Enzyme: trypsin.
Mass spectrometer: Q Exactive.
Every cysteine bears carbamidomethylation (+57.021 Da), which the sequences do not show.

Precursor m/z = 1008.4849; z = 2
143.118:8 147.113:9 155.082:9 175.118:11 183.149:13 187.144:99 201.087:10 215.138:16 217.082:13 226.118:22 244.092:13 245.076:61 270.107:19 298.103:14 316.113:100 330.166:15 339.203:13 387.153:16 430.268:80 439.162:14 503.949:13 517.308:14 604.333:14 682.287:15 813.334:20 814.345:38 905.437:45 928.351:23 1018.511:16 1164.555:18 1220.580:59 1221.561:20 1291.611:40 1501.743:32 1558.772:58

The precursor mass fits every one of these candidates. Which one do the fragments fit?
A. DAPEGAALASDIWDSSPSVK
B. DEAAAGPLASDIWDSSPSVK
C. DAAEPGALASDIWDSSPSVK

(B)
The matched b and y ions number 8 for A, 13 for B and 9 for C.

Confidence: confident, 99%
Fragment assignments: 147.11 is y1, 155.08 is internal GP, 201.09 is internal EA, 217.08 is a2, 226.12 is internal AGP, 245.08 is b2, 298.10 is b3-H2O, 316.11 is b3, 339.20 is internal AGPL, 387.15 is b4, 430.27 is y4, 517.31 is y5, 604.33 is y6, 905.44 is y8, 1018.51 is y9, 1220.58 is y11, 1291.61 is y12, 1501.74 is y14, 1558.77 is y15